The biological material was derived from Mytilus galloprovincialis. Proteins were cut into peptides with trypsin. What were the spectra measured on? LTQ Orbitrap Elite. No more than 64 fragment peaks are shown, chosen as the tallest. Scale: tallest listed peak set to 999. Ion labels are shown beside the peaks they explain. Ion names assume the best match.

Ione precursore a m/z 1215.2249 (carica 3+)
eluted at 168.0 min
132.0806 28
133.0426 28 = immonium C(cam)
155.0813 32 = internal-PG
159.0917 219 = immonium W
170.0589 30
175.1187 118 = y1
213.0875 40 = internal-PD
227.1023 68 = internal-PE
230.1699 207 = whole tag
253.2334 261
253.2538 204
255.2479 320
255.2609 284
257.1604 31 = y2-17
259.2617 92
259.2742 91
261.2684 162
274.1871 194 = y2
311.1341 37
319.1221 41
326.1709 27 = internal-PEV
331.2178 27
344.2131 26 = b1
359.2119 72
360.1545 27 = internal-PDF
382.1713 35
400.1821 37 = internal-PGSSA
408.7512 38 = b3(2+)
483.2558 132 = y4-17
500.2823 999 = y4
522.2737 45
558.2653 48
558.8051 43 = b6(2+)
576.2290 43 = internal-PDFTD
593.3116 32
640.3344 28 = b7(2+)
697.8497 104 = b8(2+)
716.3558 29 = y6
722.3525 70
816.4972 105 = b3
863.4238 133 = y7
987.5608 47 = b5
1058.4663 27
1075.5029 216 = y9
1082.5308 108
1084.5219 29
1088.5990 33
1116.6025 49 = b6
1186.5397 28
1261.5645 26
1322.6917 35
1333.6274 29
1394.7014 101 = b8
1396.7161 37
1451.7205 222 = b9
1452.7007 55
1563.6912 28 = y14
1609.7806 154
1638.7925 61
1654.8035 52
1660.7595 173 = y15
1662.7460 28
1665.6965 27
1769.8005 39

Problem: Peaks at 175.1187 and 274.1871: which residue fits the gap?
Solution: Observed 99.0684, residue mass 99.0684, matched to valine (V).

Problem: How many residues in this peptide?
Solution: Residues: 27.

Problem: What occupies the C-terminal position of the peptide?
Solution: R, that is, arginine.

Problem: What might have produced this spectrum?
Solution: (tmt)-NK(tmt)DGNEYDGWC(cam)WPGSSAWPDFTDPEVR
Match confidence: 0.99
Probable second peptide in the scan: (tmt)-EYAETFTDQSIK(tmt)DC(cam)VITVPAYFTQAER [z=3] - 522.2737 (b2), 593.3116 (b3), 722.3525 (b4), 1082.5308 (y9), 1186.5397 (b8)